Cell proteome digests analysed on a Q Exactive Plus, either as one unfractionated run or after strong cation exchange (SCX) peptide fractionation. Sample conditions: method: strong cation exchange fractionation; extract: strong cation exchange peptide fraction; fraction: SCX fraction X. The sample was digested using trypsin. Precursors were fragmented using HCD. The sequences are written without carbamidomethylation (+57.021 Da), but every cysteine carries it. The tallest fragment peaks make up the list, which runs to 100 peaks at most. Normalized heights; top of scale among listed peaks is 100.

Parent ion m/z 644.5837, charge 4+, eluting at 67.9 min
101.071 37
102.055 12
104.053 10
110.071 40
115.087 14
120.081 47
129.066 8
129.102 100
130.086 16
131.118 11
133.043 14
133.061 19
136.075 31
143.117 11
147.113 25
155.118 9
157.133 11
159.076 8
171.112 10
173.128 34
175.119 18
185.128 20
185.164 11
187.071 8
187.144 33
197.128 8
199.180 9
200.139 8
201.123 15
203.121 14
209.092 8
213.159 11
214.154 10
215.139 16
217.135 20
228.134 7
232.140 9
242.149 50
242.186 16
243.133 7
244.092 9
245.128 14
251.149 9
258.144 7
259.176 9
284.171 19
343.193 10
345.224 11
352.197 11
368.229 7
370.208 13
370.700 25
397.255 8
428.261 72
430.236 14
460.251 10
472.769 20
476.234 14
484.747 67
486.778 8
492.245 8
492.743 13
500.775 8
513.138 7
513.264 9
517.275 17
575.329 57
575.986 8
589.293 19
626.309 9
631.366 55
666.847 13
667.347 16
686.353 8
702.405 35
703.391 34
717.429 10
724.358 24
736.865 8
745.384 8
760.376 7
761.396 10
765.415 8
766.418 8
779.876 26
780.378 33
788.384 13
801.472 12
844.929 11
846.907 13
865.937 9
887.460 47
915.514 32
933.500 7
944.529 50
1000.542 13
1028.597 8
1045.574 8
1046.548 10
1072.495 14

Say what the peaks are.
129.102: y1-H2O, 631.366: y5, 120.081: imm F, 887.460: b8, 110.071: imm H, 101.071: imm Q, 702.405: y6, 780.378: y14-NH3++ M+1, 915.514: y8, 779.876: y14-NH3++, 147.113: y1, 370.700: b7++, 724.358: y13++, 284.171: y2, 667.347: y12++ M+1, 242.186: b2, 130.086: y1-NH3, 133.043: imm C(cam), 1000.542: b9, 666.847: y12++, 788.384: y14++, 801.472: y7, 102.055: imm E, 844.929: y15++, 343.193: y6-NH3++, 626.309: b6-NH3, 500.775: b9++, 1028.597: y9, 397.255: y3

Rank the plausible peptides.
LKQSGEPFLQDGSCINVAPHLHK (0.99)